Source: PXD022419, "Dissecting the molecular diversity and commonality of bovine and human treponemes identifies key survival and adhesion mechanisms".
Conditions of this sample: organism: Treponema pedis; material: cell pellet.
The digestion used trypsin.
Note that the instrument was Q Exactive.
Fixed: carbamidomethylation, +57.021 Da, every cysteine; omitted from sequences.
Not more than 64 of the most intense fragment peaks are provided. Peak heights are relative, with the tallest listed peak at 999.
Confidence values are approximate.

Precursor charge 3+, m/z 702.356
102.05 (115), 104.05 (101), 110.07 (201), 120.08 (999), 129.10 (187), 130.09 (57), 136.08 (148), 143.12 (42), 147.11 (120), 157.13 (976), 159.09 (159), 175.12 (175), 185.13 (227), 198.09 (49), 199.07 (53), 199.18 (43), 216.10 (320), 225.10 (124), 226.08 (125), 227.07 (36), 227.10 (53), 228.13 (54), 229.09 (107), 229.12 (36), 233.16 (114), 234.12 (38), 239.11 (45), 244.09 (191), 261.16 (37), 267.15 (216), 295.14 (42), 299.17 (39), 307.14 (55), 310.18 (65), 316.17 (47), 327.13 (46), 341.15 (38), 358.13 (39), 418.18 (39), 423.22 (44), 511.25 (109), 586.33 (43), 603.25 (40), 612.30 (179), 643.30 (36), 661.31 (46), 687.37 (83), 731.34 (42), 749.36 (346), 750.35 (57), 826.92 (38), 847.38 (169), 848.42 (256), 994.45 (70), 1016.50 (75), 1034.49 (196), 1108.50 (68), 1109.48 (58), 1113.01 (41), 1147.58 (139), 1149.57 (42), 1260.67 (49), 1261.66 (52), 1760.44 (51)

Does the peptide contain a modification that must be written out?
No reportable modification.

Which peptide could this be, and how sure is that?
AINENTAMLLWVHTSNYK
Reliability: very high, 99%

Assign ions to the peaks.
y1 +K = 147.11; y2 +Y = 310.18; y4 +SN = 511.25; y5 +T = 612.30; y6 +H = 749.36; y7 +V = 848.42; y8 +W = 1034.49; y9 +L = 1147.58; y10 +L = 1260.67; b2 +AI = 185.13; b3 +N = 299.17; b6 +ENT = 643.30; y1-H2O = 129.10; y1-NH3 = 130.09; y6-H2O = 731.34; y8-H2O = 1016.50; a2 = 157.13; internal NT-H2O = 198.09; internal NT = 216.10; internal NE-H2O = 226.08; internal IN = 228.13; internal HT = 239.11; internal NE = 244.09; internal AML = 316.17; internal NEN = 358.13; internal NTAM = 418.18; internal WVH = 423.22; immonium E = 102.05; immonium M = 104.05; immonium H = 110.07; immonium Y = 136.08; immonium W = 159.09

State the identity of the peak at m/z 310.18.
At m/z 310.18 the ion is y2, which denotes the last 2 residues (YK), charge 1+.